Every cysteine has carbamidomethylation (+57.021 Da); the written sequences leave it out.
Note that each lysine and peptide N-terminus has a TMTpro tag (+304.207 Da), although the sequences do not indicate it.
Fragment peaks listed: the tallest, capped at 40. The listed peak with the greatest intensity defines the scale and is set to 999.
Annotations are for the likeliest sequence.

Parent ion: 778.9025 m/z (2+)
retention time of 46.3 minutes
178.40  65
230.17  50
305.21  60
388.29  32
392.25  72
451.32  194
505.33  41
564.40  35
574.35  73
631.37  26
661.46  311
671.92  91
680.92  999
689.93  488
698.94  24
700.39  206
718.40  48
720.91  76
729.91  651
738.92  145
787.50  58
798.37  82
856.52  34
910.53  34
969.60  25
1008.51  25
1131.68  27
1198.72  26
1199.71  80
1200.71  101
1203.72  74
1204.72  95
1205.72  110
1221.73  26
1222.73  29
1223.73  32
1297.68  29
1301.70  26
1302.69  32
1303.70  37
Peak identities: 729.91 [prec-H3PO4^2]; 661.46 [y3]; 451.32 [y1]; 798.37 [b5-H3PO4]; 574.35 [b3-H3PO4]; 392.25 [b1]; 305.21 [cleaved tag]; 787.50 [y5-H3PO4]; 505.33 [b2]; 564.40 [y2]; 631.37 [b4-H3PO4]; 1008.51 [b7-H3PO4]
Candidate: SLS[Phospho]GS[Phospho]PLK
Reliability: 0.99
Lower-ranked matches: nothing close
PTMs: phosphorylation on S3 and phosphorylation on S5
Chemical formula: C50[13C]14H113N11[15N]4O24P2
Monoisotopic mass: 1555.7909 Da
Precursor error: -0.3 ppm
Intensity explained: 35%
Bond coverage: 5 of 7
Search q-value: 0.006
Organism: Homo sapiens
Measured neutral mass: 1555.790 Da

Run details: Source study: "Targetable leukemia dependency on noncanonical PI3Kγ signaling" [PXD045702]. The specimen is from Homo sapiens. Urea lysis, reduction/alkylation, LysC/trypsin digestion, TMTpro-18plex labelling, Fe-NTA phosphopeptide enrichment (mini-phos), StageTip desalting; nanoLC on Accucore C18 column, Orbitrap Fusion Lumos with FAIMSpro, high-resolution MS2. Recorded for this sample: extract: phosphopeptide enrichment (Fe-NTA). Proteolysis was carried out with trypsin. Precursors were fragmented using HCD; instrument: Orbitrap Fusion Lumos.